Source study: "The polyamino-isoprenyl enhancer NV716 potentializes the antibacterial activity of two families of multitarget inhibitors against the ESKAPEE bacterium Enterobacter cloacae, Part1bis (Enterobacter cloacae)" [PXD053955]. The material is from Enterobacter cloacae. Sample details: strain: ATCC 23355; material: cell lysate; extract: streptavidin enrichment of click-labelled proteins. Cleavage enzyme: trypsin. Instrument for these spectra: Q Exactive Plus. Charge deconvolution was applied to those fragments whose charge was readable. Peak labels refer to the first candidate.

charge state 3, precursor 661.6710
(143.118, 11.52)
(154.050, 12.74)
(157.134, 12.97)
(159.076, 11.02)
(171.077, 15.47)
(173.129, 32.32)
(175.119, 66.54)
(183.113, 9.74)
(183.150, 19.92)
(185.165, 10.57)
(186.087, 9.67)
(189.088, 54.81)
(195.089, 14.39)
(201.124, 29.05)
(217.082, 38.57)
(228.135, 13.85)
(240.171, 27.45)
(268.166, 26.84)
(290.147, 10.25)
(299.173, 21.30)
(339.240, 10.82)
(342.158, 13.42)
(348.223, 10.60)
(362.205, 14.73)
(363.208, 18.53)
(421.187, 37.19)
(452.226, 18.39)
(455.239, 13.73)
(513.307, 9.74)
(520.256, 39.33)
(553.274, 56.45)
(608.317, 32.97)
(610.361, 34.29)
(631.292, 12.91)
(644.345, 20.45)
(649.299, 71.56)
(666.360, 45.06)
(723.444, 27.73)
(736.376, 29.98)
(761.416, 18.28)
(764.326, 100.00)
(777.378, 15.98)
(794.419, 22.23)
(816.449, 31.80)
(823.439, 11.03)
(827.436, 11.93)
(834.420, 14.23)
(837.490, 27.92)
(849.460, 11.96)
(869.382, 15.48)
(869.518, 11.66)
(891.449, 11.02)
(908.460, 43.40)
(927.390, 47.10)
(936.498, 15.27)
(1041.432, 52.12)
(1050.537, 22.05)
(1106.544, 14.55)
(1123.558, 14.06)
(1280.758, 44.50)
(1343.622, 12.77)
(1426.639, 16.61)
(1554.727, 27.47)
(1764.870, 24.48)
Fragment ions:
  175.119 y1
  268.166 b2-NH3
  452.226 y3
  553.274 y4
  666.360 y5
  794.419 y6
  908.460 y7
  1123.558 y9
Putative peptide: K[Carbamyl]LVDITM[Oxidation]SQNQLTYNR - 35%; else none of these - 65%
Measured neutral mass: 1981.991 Da